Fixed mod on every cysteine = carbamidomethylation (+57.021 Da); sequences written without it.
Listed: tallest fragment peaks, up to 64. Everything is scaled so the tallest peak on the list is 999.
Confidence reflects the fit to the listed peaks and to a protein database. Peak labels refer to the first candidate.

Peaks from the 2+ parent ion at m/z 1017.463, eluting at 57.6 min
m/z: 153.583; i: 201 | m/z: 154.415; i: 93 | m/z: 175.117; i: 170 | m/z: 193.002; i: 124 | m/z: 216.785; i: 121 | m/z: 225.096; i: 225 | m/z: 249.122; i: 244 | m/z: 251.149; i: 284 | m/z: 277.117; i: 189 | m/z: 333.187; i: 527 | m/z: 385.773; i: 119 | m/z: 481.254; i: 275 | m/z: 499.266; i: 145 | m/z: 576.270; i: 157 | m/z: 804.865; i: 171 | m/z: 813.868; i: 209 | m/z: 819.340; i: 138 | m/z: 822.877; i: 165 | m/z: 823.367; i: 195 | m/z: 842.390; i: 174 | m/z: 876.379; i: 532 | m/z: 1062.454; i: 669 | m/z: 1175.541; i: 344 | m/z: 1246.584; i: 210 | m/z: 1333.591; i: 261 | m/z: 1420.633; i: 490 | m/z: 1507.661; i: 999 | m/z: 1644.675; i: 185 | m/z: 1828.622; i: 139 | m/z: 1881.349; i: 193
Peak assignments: 175.117 -> y1; 225.096 -> internal HS; 249.122 -> a2; 251.149 -> internal LH; 277.117 -> b2; 333.187 -> y3; 576.270 -> y5; 813.868 -> y15-H2O++; 819.340 -> y7; 822.877 -> y15++; 876.379 -> y8; 1062.454 -> y9; 1175.541 -> y10; 1246.584 -> y11; 1333.591 -> y12; 1420.633 -> y13; 1507.661 -> y14
Candidate sequences:
1. EFLHSSSALWGNEQDSAR: 0.99
Calculated mass: 2032.9239 Da; Share of listed intensity explained: 73%; Protein match: Putative Response regulator with HD domain (NITMOv2_1447, A0A0K2GAG8); Observed mass: 2032.911 Da; Residues whose order the peaks leave open: E1-F2, N12-E13, Q14-D15, S16-A17

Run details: The sample analysed here came from Nitrospira moscoviensis. Experimental condition: run type: fraction series; strain: M-1; genome: NZ_CP011801.1; material: cells; medium: NOB mineral salts medium with nitrite; setting: membrane bioreactor, steady state; extract: soluble protein fraction, high pH reversed-phase fractionated; fraction: high pH fraction 5. Enzymatic digestion was performed using trypsin. The instrument used was Q Exactive.